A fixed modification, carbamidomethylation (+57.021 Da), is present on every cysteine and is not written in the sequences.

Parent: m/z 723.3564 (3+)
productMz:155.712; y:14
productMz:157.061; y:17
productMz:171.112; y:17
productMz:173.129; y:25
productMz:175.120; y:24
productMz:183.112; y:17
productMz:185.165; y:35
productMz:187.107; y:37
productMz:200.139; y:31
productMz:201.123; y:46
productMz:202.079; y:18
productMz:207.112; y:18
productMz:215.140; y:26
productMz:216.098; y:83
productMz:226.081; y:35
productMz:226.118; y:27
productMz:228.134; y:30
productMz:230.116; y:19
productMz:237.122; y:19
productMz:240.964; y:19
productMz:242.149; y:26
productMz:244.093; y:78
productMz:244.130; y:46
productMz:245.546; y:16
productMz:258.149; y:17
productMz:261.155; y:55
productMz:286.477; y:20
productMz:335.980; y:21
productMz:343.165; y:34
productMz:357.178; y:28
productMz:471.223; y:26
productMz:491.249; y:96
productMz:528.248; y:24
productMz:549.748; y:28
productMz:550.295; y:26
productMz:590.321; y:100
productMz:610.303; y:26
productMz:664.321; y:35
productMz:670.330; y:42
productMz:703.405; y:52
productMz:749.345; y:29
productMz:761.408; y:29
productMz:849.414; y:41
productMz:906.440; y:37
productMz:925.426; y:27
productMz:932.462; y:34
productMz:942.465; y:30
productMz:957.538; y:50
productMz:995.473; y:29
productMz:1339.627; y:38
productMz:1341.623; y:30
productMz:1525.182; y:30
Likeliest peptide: NELNIDKDFFNDIVTENK (99%)
Modifications: none | Calculated monoisotopic mass: 2167.0433 Da | Mass error: +1.9 ppm | Source protein: AICARFT/IMPCHase bienzyme (ANACAC_02685, B0MGH2) | Residues: 191-208 | Organism: Anaerostipes caccae | Measured neutral mass: 2167.047 Da | Residues whose order the peaks leave open: N1-E2, I5-K7, N11-D12, T15-E16, N17-K18
Interpreted peaks: 173.129: VT-CO internal | 183.112: VT-H2O internal | 200.139: LN-CO internal | 201.123: VT internal | 216.098: a2+ | 226.081: b2-H2O+ | 228.134: LN internal | 237.122: y4-H2O++ | 244.093: b2+ | 244.130: y2-NH3+ | 261.155: y2+ | 357.178: b3+ | 471.223: b4+ | 491.249: y4+ | 590.321: y5+ | 703.405: y6+ | 849.414: y14++ | 906.440: y15++ | 925.426: b8-NH3+ | 932.462: y8+ | 942.465: b8+ | 1341.623: y11+

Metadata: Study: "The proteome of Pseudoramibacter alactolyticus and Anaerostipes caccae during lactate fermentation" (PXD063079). Species listed for the study: Anaerostipes caccae and Pseudoramibacter alactolyticus. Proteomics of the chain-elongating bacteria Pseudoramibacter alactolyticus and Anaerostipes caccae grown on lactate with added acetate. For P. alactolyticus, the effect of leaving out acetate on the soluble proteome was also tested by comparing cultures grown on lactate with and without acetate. Sample details: material: cells; time: mid-exponential phase. Proteolysis: trypsin. Spectra were acquired by HCD fragmentation; the instrument was Q Exactive.